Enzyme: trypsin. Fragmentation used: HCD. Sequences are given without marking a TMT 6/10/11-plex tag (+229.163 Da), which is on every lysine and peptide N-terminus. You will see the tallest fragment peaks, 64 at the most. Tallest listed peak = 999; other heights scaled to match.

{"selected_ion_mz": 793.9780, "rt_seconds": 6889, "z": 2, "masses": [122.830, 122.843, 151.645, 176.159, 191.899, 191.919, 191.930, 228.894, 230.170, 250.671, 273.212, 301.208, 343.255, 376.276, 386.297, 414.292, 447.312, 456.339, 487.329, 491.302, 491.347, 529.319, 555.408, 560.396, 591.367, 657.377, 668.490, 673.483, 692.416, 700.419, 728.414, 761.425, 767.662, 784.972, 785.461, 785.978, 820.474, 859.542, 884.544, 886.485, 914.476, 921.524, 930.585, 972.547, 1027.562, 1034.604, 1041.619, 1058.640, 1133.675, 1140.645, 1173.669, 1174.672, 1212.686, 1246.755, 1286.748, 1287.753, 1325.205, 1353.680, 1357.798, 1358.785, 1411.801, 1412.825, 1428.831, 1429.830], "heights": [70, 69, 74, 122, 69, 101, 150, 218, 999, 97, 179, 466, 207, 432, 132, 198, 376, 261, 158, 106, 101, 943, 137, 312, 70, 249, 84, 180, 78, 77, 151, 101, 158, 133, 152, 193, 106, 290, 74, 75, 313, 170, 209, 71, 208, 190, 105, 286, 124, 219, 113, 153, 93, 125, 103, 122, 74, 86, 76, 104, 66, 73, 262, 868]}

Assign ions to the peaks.
376.276 y1 +K; 447.312 y2 +A; 560.396 y3 +L; 673.483 y4 +L; 859.542 y6 +GE; 930.585 y7 +A; 1058.640 y8 +Q; 1173.669 y9 +D; 1286.748 y10 +L; 301.208 b1 +A; 414.292 b2 +L; 529.319 b3 +D; 657.377 b4 +Q; 728.414 b5 +A; 914.476 b7 +GE; 1027.562 b8 +L; 1140.645 b9 +L; 1041.619 y8-17; 273.212 a1; 386.297 a2; 700.419 a5; 886.485 a7; 784.972 p-18^2+; 785.461 p-17^2+; 230.170 cleaved tag; 1174.672 y9 isotope; 1287.753 y10 isotope

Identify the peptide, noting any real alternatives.
ALDQAGELLAK [high, 99%]